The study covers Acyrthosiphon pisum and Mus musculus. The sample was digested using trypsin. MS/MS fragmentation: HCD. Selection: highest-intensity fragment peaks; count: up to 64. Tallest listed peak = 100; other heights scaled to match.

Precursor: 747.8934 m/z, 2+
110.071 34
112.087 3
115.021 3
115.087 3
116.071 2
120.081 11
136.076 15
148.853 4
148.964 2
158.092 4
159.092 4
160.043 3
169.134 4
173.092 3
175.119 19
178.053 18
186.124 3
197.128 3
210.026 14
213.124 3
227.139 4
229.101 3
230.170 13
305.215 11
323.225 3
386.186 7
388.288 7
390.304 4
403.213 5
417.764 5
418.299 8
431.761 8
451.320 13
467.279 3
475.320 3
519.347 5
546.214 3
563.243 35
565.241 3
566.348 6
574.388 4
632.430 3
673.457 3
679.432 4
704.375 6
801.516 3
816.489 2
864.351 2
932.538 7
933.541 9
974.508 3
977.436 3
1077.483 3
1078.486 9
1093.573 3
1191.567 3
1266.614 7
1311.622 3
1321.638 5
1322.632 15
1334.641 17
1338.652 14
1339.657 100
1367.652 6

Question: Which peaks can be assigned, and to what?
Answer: y1 (175.119), y3 (403.213), y4 (563.243), y9 (1077.483), b1 (418.299), b2 (519.347), b3 (632.430), b6 (932.538), y1-NH3 (158.092), y3-NH3 (386.186), y4-NH3 (546.214), a1 (390.304), imm(R-NH3) (112.087), whole tag (305.215)

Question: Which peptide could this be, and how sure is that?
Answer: [TMTpro]-LTINADC[Carbamidomethyl]PMR (99%)

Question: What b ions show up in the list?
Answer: b1, b2, b3 and b6.

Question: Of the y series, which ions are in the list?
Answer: y1, y3, y4 and y9.

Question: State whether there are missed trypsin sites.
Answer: Zero.